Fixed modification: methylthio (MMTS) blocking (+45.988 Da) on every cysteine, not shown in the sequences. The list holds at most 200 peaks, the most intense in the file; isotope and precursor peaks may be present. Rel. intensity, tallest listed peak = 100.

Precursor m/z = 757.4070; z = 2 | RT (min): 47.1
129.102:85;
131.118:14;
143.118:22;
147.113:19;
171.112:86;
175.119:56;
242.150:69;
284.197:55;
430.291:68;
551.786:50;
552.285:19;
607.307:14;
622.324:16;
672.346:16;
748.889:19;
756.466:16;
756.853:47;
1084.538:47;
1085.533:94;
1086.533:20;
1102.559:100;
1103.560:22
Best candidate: AVLQPASNSTDVRR
Probability correct: 0.90
PTMs: none | Elemental formula: C62H108N22O22 | Precursor mass error: -0.9 ppm | Backbone bonds with an ion: 5 of 13 | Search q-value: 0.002 | From protein: eIF-2-alpha kinase activator GCN1 (GCN1, P33892) | Residues whose order the peaks leave open: A1-V2, P5-D11, V12-R13
Peak identities: 175.12 (y1), 430.29 (y3), 1102.56 (y10), 551.79 (y10++), 672.35 (y12++), 171.11 (b2), 284.20 (b3), 1084.54 (b11), 1085.53 (y10-NH3), 607.31 (y11-NH3++), 143.12 (a2), 748.89 (p-NH3++), 242.15 (internal LQ), 552.29 (y10++ 13C), 1086.53 (y10-NH3 13C), 1103.56 (y10 13C)

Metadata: This one is from Saccharomyces cerevisiae. The proteins had been digested by trypsin. Data were collected on Q Exactive.